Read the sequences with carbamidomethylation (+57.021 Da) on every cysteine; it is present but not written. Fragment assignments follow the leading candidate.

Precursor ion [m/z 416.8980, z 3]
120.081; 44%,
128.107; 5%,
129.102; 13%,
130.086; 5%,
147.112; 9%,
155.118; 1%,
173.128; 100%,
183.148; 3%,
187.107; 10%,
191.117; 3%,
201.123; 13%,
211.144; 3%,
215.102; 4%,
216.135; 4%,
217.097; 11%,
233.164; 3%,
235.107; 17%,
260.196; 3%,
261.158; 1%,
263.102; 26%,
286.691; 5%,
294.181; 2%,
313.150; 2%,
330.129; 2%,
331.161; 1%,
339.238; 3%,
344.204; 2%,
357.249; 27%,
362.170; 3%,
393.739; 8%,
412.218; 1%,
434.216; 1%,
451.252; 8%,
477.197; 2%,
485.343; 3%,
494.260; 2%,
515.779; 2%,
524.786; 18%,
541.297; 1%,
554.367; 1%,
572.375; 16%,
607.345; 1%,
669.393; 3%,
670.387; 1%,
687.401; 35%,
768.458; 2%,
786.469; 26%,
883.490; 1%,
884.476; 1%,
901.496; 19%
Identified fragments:
y1	147.112
y2	260.196
y3	357.249
y4	485.343
y5	572.375
y5^2	286.691
y6	687.401
y6^2	344.204
y7	786.469
y7^2	393.739
y8	901.496
y8^2	451.252
y9^2	524.786
b2	201.123
y1-H2O	129.102
y1-NH3	130.086
y3-H2O	339.238
y5-H2O	554.367
y6-H2O	669.393
y7-H2O	768.458
y8-H2O	883.490
y8-NH3	884.476
y9-H2O^2	515.779
a2	173.128
internal-PL-CO	183.148
internal-DV-CO	187.107
internal-PL	211.144
internal-DV	215.102
internal-SK	216.135
internal-LF-CO	233.164
internal-FD-CO	235.107
internal-LF	261.158
internal-FD	263.102
internal-DSK-H2O	313.150
internal-DVD	330.129
internal-DSK	331.161
internal-FDV	362.170
internal-FDVD	477.197
imm. F	120.081
Best match: SLFDVDSKPLK
Chance of being right: 99%
Other candidates: none close
Modifications: none
Chemical formula: C57H93N13O18
Calculated monoisotopic mass: 1247.6762 Da
Matched intensity: 94%
Protein: Ubl carboxyl-terminal hydrolase 18 (USP18, Q9UMW8)
Residues: 197-207
Neutral mass: 1247.672 Da

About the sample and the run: Species sampled: Homo sapiens. Tandem mass spectra were obtained by HCD.